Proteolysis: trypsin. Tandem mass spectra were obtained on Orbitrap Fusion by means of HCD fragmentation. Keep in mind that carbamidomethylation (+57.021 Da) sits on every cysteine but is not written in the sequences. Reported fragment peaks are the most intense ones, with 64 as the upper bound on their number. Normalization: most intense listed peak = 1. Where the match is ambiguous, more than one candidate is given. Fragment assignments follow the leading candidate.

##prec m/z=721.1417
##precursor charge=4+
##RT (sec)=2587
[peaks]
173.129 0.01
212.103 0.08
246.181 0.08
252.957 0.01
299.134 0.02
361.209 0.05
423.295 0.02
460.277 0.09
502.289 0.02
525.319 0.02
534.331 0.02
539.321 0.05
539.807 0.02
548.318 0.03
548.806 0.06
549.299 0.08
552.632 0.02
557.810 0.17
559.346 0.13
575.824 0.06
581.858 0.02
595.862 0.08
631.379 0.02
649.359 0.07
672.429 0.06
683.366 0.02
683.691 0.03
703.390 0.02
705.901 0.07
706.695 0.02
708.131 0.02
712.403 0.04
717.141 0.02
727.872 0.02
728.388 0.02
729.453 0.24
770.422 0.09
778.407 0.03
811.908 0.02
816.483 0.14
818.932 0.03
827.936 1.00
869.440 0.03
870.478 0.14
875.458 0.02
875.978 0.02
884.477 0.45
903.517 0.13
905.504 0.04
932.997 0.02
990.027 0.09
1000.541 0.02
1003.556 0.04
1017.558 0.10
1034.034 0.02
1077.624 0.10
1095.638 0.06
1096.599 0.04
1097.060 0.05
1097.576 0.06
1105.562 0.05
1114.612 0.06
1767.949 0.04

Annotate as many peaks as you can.
- 246.181: y2
- 361.209: y3
- 460.277: y4
- 559.346: y5
- 672.429: y6
- 729.453: y7
- 816.483: y8
- 903.517: y9
- 1017.558: y10
- 1114.612: y11
- 557.810: y11^2+
- 502.289: b9^2+
- 575.824: b10^2+
- 649.359: b11^2+
- 705.901: b12^2+
- 770.422: b13^2+
- 827.936: b14^2+
- 1767.949: b15
- 884.477: b15^2+
- 932.997: b16^2+
- 990.027: b17^2+
- 1105.562: b20^2+
- 1000.541: y10-NH3
- 1096.599: y11-H2O
- 548.806: y11-H2O^2+
- 549.299: y11-NH3^2+
- 727.872: y14-NH3^2+
- 818.932: b14-H2O^2+
- 1097.060: b20-NH3^2+
- 173.129: a2
- 212.103: int PN
- 299.134: int PNS

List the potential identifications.
VTLGIRPEHFFLEDLPNSSGLVVDVK
Confidence: confident, 99%

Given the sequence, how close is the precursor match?
Error -0.3 ppm vs. calculated m/z 721.1419.

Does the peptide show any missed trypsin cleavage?
None present.

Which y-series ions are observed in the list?
y2, y3, y4, y5, y6, y7, y8, y9, y10 and y11.